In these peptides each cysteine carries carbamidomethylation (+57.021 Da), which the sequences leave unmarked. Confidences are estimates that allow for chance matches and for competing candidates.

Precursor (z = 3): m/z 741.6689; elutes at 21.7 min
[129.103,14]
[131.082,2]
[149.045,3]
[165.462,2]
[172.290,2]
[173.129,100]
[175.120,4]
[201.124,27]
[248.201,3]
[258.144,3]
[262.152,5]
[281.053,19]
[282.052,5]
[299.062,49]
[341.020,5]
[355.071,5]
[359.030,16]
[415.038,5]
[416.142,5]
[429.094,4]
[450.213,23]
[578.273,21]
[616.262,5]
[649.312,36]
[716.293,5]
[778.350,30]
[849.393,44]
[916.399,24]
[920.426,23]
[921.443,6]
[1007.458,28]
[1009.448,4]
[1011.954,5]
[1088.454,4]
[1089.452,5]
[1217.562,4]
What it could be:
1. SLGGGEDKGDGDKSAAEAQGMSR, probability 99%
Modifications: none; Chemical formula: C86H143N29O38S; Monoisotopic mass: 2221.9870 Da; Matched intensity: 71%; Backbone bonds with an ion: 14 of 22; Residues whose order the peaks leave open: S1-L2, G4-D7, K8-D10, G11-D12, G20-M21
What each peak is: a2 at 173.129, y1 at 175.120, b2 at 201.124, b3 at 258.144, y2 at 262.152, y4 at 450.213, y5 at 578.273, b7 at 616.262, y6 at 649.312, y7 at 778.350, y8 at 849.393, b10 at 916.399, y9 at 920.426, y10 at 1007.458, y21++ at 1011.954, b12 at 1088.454, b12 isotope at 1089.452

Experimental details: Derived from Homo sapiens. Fragmentation was carried out by HCD.